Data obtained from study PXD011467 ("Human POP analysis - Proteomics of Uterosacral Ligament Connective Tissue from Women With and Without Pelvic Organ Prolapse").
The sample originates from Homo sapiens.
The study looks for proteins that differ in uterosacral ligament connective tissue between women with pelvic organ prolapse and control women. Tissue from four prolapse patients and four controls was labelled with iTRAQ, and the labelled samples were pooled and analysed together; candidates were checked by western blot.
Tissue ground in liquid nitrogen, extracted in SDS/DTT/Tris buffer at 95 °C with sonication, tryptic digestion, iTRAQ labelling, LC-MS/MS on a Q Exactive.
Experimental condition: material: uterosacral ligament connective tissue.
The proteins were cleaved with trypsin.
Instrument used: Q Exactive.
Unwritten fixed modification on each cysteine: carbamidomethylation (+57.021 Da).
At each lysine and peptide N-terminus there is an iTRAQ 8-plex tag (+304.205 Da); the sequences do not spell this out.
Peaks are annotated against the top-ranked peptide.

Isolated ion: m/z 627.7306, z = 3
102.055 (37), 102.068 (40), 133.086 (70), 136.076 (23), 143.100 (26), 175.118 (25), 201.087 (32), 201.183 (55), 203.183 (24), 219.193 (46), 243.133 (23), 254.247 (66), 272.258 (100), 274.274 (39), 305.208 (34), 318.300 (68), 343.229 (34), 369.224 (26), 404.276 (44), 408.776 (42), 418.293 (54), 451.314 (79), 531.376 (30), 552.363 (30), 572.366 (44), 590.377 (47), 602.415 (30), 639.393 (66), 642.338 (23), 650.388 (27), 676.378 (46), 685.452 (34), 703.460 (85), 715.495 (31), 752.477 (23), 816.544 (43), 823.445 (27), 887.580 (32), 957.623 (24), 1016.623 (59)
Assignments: b4 at 703.460 | y1 at 451.314 | y3 at 639.393 | b7 at 1016.623 | b3 at 590.377 | b3-H2O at 572.366 | b1 at 404.276 | b5 at 816.544 | imm. E at 102.055 | b4-H2O at 685.452 | whole tag at 305.208 | b6 at 887.580 | y2 at 552.363 | y4 at 752.477
Suggested sequence: VVSIIAELLSTK (99%)
Modifications: only the fixed ones | Theoretical neutral mass: 1880.1808 Da | Cleavages seen: 10 of 11 | Order not shown by the fragments: V2-S3